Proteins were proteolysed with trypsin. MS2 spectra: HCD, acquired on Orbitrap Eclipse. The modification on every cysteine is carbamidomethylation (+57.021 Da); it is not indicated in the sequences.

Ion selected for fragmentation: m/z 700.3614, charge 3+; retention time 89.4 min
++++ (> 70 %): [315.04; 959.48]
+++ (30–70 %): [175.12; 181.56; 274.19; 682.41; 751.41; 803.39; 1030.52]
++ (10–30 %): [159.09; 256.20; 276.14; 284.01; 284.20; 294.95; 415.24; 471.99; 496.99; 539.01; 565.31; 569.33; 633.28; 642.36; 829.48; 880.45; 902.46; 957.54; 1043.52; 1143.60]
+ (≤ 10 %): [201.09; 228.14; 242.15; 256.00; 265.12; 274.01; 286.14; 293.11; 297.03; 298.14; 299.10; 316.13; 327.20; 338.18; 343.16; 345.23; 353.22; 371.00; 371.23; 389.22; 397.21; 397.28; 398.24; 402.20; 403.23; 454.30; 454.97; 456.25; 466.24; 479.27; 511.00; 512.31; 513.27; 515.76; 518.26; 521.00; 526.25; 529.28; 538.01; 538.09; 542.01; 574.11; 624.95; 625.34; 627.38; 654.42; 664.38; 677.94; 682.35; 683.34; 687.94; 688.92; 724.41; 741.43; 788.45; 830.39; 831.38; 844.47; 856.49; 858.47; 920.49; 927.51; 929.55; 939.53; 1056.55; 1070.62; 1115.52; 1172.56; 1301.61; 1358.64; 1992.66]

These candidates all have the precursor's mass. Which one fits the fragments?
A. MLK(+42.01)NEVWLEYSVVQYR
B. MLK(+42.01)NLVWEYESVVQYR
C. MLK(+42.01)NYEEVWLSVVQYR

Selected: B, MLK(+42.01)NLVWEYESVVQYR.

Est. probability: 0.95
Also possible: (+42.01)-MLKNLVWEYESVVQYR 0.05
Ions assigned for the first candidate: 159.09: imm W, 175.12: y1, 327.20: internal-NLV, 338.18: y2, 398.24: internal-LK(+42.01)N, 466.24: y3, 529.28: b4, 565.31: y4, 625.34: b5-NH3, 642.36: b5, 664.38: y5, 724.41: b6-NH3, 741.43: b6, 751.41: y6, 880.45: y7, 927.51: b7, 1043.52: y8, 1056.55: b8, 1172.56: y9, 1358.64: y10